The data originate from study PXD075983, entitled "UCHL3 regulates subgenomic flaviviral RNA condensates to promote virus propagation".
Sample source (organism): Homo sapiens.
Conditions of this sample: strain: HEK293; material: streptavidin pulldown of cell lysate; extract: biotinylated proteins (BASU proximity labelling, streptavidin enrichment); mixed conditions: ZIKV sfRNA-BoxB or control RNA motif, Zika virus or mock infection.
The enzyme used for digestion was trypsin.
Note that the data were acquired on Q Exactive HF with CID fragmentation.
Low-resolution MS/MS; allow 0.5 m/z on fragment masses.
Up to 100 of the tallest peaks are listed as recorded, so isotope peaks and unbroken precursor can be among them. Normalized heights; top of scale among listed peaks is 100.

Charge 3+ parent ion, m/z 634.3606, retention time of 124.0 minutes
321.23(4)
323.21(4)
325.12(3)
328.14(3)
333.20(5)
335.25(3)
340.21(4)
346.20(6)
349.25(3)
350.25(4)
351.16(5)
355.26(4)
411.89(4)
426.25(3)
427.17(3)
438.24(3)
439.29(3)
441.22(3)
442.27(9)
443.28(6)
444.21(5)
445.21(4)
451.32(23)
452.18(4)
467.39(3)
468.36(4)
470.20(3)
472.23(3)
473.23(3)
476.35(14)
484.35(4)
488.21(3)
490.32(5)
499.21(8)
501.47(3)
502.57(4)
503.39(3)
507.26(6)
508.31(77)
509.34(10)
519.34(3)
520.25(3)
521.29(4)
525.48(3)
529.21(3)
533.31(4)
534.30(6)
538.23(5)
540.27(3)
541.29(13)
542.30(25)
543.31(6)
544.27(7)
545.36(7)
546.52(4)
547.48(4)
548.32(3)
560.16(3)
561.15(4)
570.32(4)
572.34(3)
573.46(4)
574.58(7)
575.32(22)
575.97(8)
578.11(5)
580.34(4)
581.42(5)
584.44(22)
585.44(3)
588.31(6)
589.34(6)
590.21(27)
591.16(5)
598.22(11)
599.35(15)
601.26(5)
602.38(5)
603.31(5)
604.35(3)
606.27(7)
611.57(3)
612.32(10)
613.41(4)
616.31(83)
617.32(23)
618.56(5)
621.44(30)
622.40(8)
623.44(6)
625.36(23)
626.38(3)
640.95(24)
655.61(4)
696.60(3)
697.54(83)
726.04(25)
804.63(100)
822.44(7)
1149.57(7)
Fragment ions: y1 at 451.32; y1 iso1 at 452.18; y2 at 508.31; y2 iso1 at 509.34; b7-H2O++ at 575.32; b7++ or a2 at 584.44; b2 at 612.32; b2 iso1 at 613.41; y3 at 621.44; y3 iso1 at 622.40; b8++ at 640.95; b9++ at 697.54; b10++ at 726.04; b4 at 822.44
ID: [+304.2071]-C[+57.0215]FPLEDTLLGK[+304.2071], probability 0.99
PTMs: a TMTpro tag on the N-terminus, carbamidomethylation on C1 and a TMTpro tag on K11
Chemical formula: C74[13C]14H143N15[15N]4O24S
From protein: Wings apart-like protein homolog (WAPL, Q7Z5K2)
Order not fixed by the main ion series: C1-F2, P3-L4, E5-L8